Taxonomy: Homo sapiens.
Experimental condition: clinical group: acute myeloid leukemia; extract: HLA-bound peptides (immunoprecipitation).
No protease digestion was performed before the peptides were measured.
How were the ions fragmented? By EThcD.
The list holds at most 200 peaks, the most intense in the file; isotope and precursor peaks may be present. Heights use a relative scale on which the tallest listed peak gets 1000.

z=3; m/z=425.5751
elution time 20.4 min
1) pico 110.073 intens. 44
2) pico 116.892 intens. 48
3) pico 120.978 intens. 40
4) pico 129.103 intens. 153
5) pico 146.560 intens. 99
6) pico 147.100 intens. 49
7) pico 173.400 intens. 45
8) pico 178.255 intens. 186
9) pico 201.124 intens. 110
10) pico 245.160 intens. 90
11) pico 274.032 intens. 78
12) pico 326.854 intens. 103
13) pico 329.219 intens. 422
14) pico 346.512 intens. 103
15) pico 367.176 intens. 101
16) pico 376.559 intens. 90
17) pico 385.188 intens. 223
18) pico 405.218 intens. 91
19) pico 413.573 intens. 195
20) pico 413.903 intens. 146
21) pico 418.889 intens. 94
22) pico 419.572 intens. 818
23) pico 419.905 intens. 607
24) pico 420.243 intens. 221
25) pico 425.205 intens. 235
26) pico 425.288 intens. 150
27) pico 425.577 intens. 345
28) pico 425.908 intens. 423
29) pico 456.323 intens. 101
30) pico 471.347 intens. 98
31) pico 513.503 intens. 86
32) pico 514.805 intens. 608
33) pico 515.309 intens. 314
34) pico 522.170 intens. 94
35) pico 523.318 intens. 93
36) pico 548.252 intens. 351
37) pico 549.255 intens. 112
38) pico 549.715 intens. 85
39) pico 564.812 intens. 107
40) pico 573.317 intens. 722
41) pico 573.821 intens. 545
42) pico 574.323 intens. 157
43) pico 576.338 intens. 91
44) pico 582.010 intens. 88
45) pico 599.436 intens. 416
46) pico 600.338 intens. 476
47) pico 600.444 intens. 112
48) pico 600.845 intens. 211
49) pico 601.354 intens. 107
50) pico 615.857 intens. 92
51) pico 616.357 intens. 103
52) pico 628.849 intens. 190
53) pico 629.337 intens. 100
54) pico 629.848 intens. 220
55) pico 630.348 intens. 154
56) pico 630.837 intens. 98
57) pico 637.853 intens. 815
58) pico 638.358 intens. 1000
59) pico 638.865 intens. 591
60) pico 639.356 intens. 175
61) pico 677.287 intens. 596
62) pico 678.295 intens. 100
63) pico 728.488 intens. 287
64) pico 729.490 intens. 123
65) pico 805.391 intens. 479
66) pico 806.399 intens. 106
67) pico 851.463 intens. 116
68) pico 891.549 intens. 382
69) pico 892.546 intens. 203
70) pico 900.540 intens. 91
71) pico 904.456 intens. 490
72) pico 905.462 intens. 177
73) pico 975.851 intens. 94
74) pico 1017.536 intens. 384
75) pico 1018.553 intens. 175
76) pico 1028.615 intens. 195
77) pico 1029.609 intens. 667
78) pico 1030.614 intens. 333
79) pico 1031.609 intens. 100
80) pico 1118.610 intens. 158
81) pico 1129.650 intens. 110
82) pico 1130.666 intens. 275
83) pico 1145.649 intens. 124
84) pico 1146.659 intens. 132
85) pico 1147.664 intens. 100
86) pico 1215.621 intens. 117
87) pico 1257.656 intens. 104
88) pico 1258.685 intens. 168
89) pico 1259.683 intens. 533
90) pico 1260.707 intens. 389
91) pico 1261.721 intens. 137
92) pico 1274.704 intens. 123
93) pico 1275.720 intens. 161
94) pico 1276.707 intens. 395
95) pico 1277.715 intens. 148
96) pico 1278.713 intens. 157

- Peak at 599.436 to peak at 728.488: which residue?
  The interval measures 129.052 and matches glutamate (E), residue mass 129.043.

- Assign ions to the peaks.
  110.073 (immonium H), 129.103 (y1-18), 385.188 (c3), 419.572 (p-18(3+)), 419.905 (p-18(3+) iso1), 420.243 (p-18(3+) iso2), 425.577 (p(3+)), 425.908 (p(3+) iso1), 471.347 (z4), 514.805 (z8(2+)), 515.309 (z8(2+) iso1), 548.252 (c4), 549.255 (c4 iso1), 564.812 (b9(2+)), 573.317 (c9(2+)), 573.821 (c9(2+) iso1), 574.323 (c9(2+) iso2), 599.436 (z5), 600.444 (z5+1), 677.287 (c5), 678.295 (c5 iso1), 728.488 (z6), 729.490 (z6+1), 805.391 (c6), 806.399 (c6 iso1), 891.549 (z7), 892.546 (z7 iso1), 904.456 (c7), 905.462 (c7 iso1), 1017.536 (c8), 1028.615 (z8), 1029.609 (z8+1), 1030.614 (z8+1 iso1), 1031.609 (z8+1 iso2), 1129.650 (z9), 1130.666 (z9+1), 1145.649 (y9), 1146.659 (y9 iso1), 1147.664 (y9 iso2)

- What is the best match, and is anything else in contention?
  1. ETHYEKVLKK, firm, 99%